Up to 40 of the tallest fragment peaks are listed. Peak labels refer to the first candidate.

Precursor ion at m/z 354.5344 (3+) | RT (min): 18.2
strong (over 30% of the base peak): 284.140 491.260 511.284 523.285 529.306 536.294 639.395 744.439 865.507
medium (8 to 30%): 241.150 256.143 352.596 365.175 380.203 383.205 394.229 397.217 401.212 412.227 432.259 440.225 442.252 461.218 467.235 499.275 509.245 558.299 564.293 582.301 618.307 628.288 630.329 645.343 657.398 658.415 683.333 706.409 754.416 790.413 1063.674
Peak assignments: {"y3": 432.259, "y4": 529.306, "y5": 657.398, "y6": 744.439, "b6": 630.329, "PWV internal": 383.205}
Proposed sequence: GLM(+15.99)SKPWVK
ID confidence: 0.90
Competing matches: none
Modified residues: oxidation on M3
Formula: C49H80N12O12S
Theoretical neutral mass: 1060.5739 Da
Precursor error: +7.0 ppm
Explained intensity: 23%
Cleavages seen: 4 of 8
Residues whose order the peaks leave open: G1-M3, W7-K9

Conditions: Enzyme used for proteolysis: trypsin. Acquisition instrument: timsTOF Pro.